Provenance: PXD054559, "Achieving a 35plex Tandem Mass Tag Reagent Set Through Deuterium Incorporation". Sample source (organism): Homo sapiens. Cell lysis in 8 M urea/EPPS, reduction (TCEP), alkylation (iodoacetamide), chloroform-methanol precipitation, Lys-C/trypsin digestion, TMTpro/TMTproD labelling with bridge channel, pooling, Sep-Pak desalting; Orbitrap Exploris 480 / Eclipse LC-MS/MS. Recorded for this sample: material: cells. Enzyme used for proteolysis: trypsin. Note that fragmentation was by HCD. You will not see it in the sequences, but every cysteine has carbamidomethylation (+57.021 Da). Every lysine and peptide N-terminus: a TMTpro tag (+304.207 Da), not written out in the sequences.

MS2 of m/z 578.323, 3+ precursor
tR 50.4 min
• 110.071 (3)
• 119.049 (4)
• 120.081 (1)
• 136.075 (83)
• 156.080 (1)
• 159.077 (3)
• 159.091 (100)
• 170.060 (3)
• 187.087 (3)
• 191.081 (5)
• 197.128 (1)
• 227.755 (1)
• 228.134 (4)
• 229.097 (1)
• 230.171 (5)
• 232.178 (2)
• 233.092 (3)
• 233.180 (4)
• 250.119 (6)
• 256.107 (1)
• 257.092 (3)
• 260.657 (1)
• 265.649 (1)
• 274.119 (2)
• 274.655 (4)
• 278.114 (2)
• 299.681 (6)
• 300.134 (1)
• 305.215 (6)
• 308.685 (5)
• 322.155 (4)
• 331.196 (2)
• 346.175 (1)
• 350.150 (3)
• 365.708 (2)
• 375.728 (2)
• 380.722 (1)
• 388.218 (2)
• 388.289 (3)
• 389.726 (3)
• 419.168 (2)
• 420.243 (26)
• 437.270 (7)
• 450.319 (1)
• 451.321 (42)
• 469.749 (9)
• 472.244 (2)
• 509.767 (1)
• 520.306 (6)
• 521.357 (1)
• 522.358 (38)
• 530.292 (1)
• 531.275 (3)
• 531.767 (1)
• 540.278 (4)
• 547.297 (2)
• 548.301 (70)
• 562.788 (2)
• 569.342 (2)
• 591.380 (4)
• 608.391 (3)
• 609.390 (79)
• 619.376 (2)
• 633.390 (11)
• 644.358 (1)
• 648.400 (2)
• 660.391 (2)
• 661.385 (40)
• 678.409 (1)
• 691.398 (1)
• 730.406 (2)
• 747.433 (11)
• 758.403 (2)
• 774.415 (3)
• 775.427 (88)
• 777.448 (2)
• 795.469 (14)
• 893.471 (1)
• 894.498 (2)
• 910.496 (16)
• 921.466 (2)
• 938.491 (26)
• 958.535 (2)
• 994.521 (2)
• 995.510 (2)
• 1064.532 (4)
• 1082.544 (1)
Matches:
  DQLNYWSAK - very strong, 99%
Calculated monoisotopic mass: 1731.9441 Da
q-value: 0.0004
Protein: [F-actin]-monooxygenase MICAL1 (MICAL1, Q8TDZ2)
Taxon: Homo sapiens
Measured neutral mass: 1731.947 Da
Order not shown by the fragments: none
Fragment matches:
136.075  Y immonium
159.077  internal SA
159.091  W immonium
228.134  internal LN
250.119  internal NY-CO
256.107  internal WS-H2O
274.119  internal WS
278.114  internal NY
305.215  whole tag
322.155  internal YW-CO
350.150  internal YW
389.726  y4-NH3++
420.243  b1
451.321  y1
520.306  a2
522.358  y2
530.292  b2-H2O
531.275  b2-NH3
548.301  b2
591.380  y3-H2O
609.390  y3
633.390  a3
644.358  b3-NH3
661.385  b3
747.433  a4
758.403  b4-NH3
775.427  b4
795.469  y4
910.496  a5
921.466  b5-NH3
938.491  b5
958.535  y5